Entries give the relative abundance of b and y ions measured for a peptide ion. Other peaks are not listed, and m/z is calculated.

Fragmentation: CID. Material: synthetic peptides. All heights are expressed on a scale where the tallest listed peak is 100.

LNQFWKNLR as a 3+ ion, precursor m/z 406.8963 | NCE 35
(553.299, 100%) (y_8(2+))
(496.277, 29%) (y_7(2+))
(228.134, 7%) (b_2)
(432.248, 6%) (y_6(2+))
(358.714, 5%) (y_5(2+))
(265.674, 4%) (y_4(2+))
(402.246, 4%) (y_3)
(175.119, 2%) (y_1)
(288.203, 1%) (y_2)
(356.193, 1%) (b_3)

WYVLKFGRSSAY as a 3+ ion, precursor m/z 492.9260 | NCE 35
(564.314, 100%) (y_10(2+))
(640.305, 63%) (y_6)
(645.846, 58%) (y_11(2+))
(648.348, 58%) (b_11(2+))
(182.081, 22%) (y_1)
(394.190, 21%) (y_7(2+))
(514.780, 21%) (y_9(2+))
(340.150, 15%) (y_3)
(350.150, 14%) (b_2)
(787.373, 12%) (y_7)
(253.118, 10%) (y_2)
(458.238, 10%) (y_8(2+))
(449.218, 8%) (b_3)
(427.182, 5%) (y_4)
(569.314, 4%) (b_9(2+))
(562.302, 3%) (b_4)
(690.397, 3%) (b_5)
(525.798, 2%) (b_8(2+))
(583.283, 2%) (y_5)
(612.830, 2%) (b_10(2+))
(419.237, 1%) (b_6(2+))
(447.747, 1%) (b_7(2+))

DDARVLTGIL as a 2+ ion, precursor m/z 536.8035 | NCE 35
(471.256, 100%) (b_9(2+))
(941.505, 15%) (b_9)
(670.352, 13%) (b_6)
(828.421, 13%) (b_8)
(458.199, 11%) (b_4)
(771.509, 10%) (y_7)
(403.255, 8%) (y_4)
(414.714, 5%) (b_8(2+))
(302.098, 3%) (b_3)
(516.339, 2%) (y_5)
(557.268, 2%) (b_5)
(615.408, 2%) (y_6)

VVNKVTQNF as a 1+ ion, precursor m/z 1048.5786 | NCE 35
(540.350, 100%) (b_5)
(769.457, 75%) (b_7)
(850.442, 46%) (y_7)
(883.500, 44%) (b_8)
(441.282, 41%) (b_4)
(641.398, 32%) (b_6)
(736.399, 17%) (y_6)
(313.187, 5%) (b_3)
(509.235, 5%) (y_4)
(608.304, 5%) (y_5)

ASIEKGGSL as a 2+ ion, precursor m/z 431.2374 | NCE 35
(352.203, 100%) (y_7(2+))
(590.314, 63%) (y_6)
(703.398, 48%) (y_7)
(395.719, 18%) (y_8(2+))
(461.272, 18%) (y_5)
(159.076, 13%) (b_2)
(401.203, 11%) (b_4)
(730.373, 7%) (b_8)
(272.160, 4%) (b_3)
(529.298, 4%) (b_5)
(790.430, 4%) (y_8)
(333.177, 3%) (y_4)
(132.102, 2%) (y_1)
(219.134, 2%) (y_2)
(643.341, 2%) (b_7)